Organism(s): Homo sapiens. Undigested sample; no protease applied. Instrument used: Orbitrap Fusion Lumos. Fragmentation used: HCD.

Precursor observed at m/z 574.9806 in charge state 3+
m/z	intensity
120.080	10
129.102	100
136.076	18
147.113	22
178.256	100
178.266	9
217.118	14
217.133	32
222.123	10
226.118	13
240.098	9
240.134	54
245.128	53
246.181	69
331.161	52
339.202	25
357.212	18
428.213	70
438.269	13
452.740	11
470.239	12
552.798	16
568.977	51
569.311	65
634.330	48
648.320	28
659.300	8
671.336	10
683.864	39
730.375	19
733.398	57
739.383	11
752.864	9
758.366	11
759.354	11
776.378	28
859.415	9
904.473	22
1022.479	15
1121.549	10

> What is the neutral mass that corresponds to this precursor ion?
From (m/z − 1.00728) × 3 we get 1721.920 Da.

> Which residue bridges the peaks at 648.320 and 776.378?
Observed 128.058, residue mass 128.059, matched to glutamine (Q).

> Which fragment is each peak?
y(1) (147.113) | y(2) (246.181) | y(6) (648.320) | y(7) (776.378) | y(8) (904.473) | y(8)^2 (452.740) | y(10)^2 (552.798) | y(11)^2 (634.330) | y(12)^2 (683.864) | y(13)^2 (733.398) | b(3) (357.212) | b(13)^2 (739.383) | y(1)-H2O (129.102) | y(7)-H2O (758.366) | y(7)-NH3 (759.354) | b(2)-H2O (240.134) | b(3)-H2O (339.202) | b(4)-H2O (438.269) | b(13)-H2O^2 (730.375) | p-H2O^3 (568.977) | p-NH3^3 (569.311) | imm Y (136.076)

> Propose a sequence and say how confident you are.
EKVVYTVKQSAEDVK
ID confidence: near certain

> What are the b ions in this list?
b3 and b13.

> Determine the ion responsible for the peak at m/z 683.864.
That's y(12)^2 at m/z 683.864, in other words the last 12 residues (VYTVKQSAEDVK), charge 2+.

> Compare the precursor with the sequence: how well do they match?
m/z (calc) = 574.9806; error = 0.0 ppm.